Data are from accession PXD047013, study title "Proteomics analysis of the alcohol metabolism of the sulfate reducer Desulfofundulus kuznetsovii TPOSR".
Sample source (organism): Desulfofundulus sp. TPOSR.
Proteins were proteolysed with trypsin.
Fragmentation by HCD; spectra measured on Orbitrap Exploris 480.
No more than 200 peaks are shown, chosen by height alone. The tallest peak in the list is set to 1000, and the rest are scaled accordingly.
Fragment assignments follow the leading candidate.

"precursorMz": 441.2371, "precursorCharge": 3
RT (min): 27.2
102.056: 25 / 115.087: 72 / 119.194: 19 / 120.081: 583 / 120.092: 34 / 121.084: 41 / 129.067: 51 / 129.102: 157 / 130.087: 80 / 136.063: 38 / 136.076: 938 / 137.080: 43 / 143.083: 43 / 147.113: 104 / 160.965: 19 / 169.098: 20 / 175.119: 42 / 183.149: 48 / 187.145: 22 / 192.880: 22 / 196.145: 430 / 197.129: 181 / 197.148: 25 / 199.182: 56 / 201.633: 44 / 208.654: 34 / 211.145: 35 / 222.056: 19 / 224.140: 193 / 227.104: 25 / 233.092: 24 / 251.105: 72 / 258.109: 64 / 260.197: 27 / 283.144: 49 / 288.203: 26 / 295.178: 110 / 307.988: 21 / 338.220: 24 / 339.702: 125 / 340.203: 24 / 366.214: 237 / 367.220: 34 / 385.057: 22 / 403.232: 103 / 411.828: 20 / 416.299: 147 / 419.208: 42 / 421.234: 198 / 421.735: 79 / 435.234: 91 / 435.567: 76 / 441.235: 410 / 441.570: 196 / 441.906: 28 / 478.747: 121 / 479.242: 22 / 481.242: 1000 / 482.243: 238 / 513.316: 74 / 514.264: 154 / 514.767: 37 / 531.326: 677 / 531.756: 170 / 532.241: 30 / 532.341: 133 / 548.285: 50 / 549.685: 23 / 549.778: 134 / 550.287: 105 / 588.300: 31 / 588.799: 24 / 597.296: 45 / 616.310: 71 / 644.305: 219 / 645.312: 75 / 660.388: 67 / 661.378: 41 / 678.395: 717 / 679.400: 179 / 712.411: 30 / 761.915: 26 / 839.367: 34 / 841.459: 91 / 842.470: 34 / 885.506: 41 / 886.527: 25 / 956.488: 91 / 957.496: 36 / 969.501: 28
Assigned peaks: nothing assigned
Assignment: unidentified